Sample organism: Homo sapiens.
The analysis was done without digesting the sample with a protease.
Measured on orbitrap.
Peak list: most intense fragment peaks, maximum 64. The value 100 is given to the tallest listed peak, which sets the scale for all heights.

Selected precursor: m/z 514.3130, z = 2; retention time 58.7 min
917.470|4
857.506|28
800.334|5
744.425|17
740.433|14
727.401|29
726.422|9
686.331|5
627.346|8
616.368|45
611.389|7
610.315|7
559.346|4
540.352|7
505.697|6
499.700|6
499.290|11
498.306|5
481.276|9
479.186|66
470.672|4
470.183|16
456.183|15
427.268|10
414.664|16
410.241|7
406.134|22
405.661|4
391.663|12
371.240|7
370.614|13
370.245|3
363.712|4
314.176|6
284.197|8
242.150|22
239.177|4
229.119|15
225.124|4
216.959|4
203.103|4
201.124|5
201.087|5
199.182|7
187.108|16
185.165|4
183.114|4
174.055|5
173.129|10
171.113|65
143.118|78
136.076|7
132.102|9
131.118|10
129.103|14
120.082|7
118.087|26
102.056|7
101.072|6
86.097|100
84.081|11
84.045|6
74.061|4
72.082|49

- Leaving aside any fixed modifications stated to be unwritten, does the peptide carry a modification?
  None.

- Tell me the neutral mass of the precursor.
  1026.611 Da, found by subtracting 1.00728 from the m/z and multiplying the difference by 2.

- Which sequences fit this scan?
  AVLQGKLAEV (99%)

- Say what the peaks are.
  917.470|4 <none>
857.506|28 <y8>
800.334|5 <none>
744.425|17 <y7>
740.433|14 <none>
727.401|29 <y7-17>
726.422|9 <y7-18>
686.331|5 <none>
627.346|8 <none>
616.368|45 <y6>
611.389|7 <none>
610.315|7 <none>
559.346|4 <y5>
540.352|7 <none>
505.697|6 <none>
499.700|6 <none>
499.290|11 <none>
498.306|5 <none>
481.276|9 <none>
479.186|66 <none>
470.672|4 <none>
470.183|16 <none>
456.183|15 <none>
427.268|10 <LQGK internal>
414.664|16 <none>
410.241|7 <none>
406.134|22 <none>
405.661|4 <none>
391.663|12 <none>
371.240|7 <none>
370.614|13 <none>
370.245|3 <GKLA internal>
363.712|4 <y7-18(2+)>
314.176|6 <none>
284.197|8 <b3>
242.150|22 <LQ internal>
239.177|4 <none>
229.119|15 <y2-18>
225.124|4 <none>
216.959|4 <none>
203.103|4 <none>
201.124|5 <none>
201.087|5 <AE internal>
199.182|7 <none>
187.108|16 <none>
185.165|4 <none>
183.114|4 <none>
174.055|5 <none>
173.129|10 <none>
171.113|65 <b2>
143.118|78 <a2>
136.076|7 <none>
132.102|9 <none>
131.118|10 <none>
129.103|14 <none>
120.082|7 <none>
118.087|26 <y1>
102.056|7 <immonium E>
101.072|6 <immonium Q>
86.097|100 <immonium L/I>
84.081|11 <immonium K-17>
84.045|6 <immonium E-18>
74.061|4 <none>
72.082|49 <immonium V>

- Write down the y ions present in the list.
  y1, y5, y6, y7 and y8.

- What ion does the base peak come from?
  The ion immonium L/I accounts for m/z 86.097: the immonium ion of leucine or isoleucine.

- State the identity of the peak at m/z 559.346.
  For m/z 559.346, the assignment is y5: the last 5 residues (KLAEV), charge 1+.